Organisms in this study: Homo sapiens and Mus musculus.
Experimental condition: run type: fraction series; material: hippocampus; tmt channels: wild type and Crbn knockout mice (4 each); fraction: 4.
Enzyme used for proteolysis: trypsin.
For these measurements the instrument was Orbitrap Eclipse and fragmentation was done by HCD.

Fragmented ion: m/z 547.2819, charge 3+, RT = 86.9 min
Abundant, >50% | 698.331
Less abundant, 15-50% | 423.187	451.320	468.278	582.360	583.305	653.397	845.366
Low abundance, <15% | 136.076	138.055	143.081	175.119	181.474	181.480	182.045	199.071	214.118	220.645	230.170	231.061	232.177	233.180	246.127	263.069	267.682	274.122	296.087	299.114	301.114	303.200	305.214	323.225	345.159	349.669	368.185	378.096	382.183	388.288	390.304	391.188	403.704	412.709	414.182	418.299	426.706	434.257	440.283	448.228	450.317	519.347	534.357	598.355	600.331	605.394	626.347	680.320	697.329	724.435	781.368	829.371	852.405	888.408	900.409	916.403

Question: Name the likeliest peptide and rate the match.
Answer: [TMTpro]-YDDM[Oxidation]AAAMK[TMTpro]
Estimated confidence: 99%
Runners-up: none close

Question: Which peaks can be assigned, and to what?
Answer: Imm-Y (136.076); int(AA) (143.081); int(AAA) (214.118); int(DD) (231.061); int(DM[Oxidation]) (263.069); int(AAM) (274.122); intact tag (305.214); int(AAAM) (345.159); int(DDM[Oxidation]) (378.096); a1 (440.283); y1 (451.320); b1 (468.278); y2 (582.360); b2 (583.305); y3 (653.397); b3-H2O (680.320); b3 (698.331); y4 (724.435); b4-CH4SO (781.368); b4 (845.366); b5-CH4SO (852.405); a5 (888.408); b5 (916.403)